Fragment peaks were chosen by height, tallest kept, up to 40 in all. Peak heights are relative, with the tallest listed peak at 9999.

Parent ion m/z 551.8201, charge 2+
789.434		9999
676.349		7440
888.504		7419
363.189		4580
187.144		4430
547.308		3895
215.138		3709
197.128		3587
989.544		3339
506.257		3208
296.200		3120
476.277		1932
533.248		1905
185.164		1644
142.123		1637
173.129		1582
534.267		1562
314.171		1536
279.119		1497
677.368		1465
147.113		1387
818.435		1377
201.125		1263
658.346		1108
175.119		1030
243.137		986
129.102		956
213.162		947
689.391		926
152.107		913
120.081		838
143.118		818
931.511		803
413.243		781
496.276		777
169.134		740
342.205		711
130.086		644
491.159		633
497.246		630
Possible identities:
1. LTVLEALSEK	very strong, 99%
Modified residues: none; Molecular formula: C49H87N11O17; Theoretical neutral mass: 1101.6281 Da; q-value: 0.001; Measured neutral mass: 1101.626 Da
Marked peaks:
m/z 147.113: y1
m/z 363.189: y3
m/z 476.277: y4
m/z 547.308: y5
m/z 676.349: y6
m/z 789.434: y7
m/z 888.504: y8
m/z 989.544: y9
m/z 215.138: b2
m/z 129.102: y1-H2O
m/z 130.086: y1-NH3
m/z 658.346: y6-H2O
m/z 197.128: b2-H2O
m/z 296.200: b3-H2O
m/z 187.144: a2
m/z 173.129: int TV-CO
m/z 201.125: int TV
m/z 314.171: int LEA
m/z 342.205: int VLE

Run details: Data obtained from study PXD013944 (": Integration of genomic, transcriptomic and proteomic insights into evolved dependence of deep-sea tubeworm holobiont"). Sample conditions: organism: Paraescarpia echinospica with endosymbiont; material: trophosome; setting: deep-sea cold seep. Protease used: trypsin. Spectra from LTQ Orbitrap.